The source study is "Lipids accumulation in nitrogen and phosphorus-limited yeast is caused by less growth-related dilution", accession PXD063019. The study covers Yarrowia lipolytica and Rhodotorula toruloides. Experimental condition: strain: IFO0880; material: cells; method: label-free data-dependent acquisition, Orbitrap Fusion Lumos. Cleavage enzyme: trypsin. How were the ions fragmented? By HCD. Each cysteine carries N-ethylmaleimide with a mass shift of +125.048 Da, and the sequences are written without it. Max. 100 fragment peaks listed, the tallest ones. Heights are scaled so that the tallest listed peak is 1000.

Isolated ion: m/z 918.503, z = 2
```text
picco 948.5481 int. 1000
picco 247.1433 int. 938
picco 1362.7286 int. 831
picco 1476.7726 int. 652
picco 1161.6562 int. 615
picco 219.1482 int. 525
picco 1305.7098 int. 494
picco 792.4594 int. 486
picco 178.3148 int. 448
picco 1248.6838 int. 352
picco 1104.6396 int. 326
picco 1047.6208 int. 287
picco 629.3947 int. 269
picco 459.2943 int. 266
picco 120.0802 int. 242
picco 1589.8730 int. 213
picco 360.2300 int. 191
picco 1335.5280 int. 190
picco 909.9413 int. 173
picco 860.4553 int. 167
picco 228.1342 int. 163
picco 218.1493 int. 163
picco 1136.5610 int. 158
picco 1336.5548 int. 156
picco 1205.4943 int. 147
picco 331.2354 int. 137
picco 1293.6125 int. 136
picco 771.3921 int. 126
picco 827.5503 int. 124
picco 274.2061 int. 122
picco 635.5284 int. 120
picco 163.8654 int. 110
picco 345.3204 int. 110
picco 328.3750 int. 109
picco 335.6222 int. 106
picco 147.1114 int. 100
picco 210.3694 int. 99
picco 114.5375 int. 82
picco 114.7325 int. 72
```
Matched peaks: 147.1114 y1; 218.1493 y2; 331.2354 y3; 459.2943 y4; 629.3947 y6; 792.4594 y7; 948.5481 y9; 1047.6208 y10; 1104.6396 y11; 1161.6562 y12; 1248.6838 y13; 1305.7098 y14; 1362.7286 y15; 1476.7726 y16; 1589.8730 y17; 247.1433 b2; 360.2300 b3; 860.4553 y18-NH3++; 219.1482 a2; 228.1342 IN internal; 120.0802 immonium F
Proposed peptide: VFINGGSGGVGVYAVQLAK
Estimated confidence: 99%
Also possible: n/a
Modified residues: none | Molecular formula: C84H134N22O24 | Calculated mass: 1834.9941 Da | Share of listed intensity explained: 76% | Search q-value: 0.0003 | Observed mass: 1834.991 Da